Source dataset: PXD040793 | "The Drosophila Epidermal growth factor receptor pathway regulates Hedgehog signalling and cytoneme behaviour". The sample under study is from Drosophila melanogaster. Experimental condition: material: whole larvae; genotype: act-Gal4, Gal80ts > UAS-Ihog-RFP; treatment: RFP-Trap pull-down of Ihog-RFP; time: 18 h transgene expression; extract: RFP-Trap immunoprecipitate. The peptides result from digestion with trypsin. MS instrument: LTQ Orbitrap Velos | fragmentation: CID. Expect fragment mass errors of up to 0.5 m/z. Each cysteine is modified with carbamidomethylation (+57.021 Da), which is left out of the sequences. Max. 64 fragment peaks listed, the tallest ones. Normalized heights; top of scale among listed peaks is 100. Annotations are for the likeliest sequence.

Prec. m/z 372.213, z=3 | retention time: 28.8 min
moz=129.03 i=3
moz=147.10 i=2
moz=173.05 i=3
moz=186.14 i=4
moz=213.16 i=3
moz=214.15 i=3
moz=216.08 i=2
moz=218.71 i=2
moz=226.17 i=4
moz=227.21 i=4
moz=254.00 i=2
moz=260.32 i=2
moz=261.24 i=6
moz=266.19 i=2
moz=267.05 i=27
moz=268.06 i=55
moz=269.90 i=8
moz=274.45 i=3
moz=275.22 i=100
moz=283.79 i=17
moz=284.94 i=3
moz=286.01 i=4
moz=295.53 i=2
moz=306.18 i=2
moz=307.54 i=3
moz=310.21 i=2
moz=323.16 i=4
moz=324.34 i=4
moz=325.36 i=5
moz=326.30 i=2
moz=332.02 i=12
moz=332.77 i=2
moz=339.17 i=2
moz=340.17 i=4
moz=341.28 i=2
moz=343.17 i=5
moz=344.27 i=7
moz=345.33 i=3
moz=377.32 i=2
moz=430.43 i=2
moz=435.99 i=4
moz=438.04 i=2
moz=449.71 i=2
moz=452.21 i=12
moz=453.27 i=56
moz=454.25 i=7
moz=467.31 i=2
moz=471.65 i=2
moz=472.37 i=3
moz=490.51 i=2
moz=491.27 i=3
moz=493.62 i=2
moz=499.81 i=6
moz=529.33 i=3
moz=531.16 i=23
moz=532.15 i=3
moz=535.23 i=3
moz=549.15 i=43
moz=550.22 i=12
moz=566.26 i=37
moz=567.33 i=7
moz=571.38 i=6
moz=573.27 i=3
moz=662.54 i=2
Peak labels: 268.06 (b3) | 332.02 (y5^2+ or b7^2+) | 339.17 (b4) | 452.21 (b5) | 453.27 (y3) | 454.25 (y3 iso1)
First choice: IGPALLPDYR
Confidence in the match: unlikely, 35%
Other contenders: another sequence or form [likely, 65%]